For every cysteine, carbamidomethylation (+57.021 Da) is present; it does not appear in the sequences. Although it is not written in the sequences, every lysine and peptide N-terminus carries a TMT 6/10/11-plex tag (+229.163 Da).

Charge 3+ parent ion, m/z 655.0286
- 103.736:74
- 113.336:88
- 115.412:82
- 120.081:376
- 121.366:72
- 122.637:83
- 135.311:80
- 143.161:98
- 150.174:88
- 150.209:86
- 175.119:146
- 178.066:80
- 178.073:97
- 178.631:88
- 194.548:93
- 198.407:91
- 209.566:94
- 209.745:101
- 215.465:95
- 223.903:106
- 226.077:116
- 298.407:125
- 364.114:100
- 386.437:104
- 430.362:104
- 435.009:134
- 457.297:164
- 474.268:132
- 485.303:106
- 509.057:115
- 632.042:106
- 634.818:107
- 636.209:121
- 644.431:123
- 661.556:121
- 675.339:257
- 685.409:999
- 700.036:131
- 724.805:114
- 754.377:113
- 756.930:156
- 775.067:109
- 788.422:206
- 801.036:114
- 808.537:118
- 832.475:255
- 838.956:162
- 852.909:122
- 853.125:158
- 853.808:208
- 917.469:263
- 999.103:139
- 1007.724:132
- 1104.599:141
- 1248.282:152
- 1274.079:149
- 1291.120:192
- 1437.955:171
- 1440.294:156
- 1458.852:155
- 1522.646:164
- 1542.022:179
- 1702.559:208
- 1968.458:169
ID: LNIDFLTELNSALDR
Match confidence: near certain, 99%
Alternative assignments: nothing close
Theoretical neutral mass: 1962.0625 Da | Backbone bonds with an ion: 8 of 14 | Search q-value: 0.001 | Observed mass: 1962.064 Da | Residues the ladder does not order: L1-N2, I3-D4, L6-T7, N10-S11, A12-D14
Annotation:
120.081 → imm. F
175.119 → y1
457.297 → b2
474.268 → y4
675.339 → y6
685.409 → b4
788.422 → y7
832.475 → b5
917.469 → y8

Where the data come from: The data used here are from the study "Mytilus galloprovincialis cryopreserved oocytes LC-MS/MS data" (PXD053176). Source species: Mytilus galloprovincialis. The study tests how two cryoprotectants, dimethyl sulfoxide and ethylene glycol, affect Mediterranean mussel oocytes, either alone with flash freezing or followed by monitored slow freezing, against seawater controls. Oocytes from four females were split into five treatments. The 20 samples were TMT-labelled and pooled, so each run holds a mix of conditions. Sample conditions: material: oocytes; multiplexed conditions: seawater control, DMSO 1.5 M, ethylene glycol 1.5 M, each cryoprotectant with flash freezing or monitored slow freezing; fraction: 6. Digest: trypsin. Instrument used: LTQ Orbitrap Elite.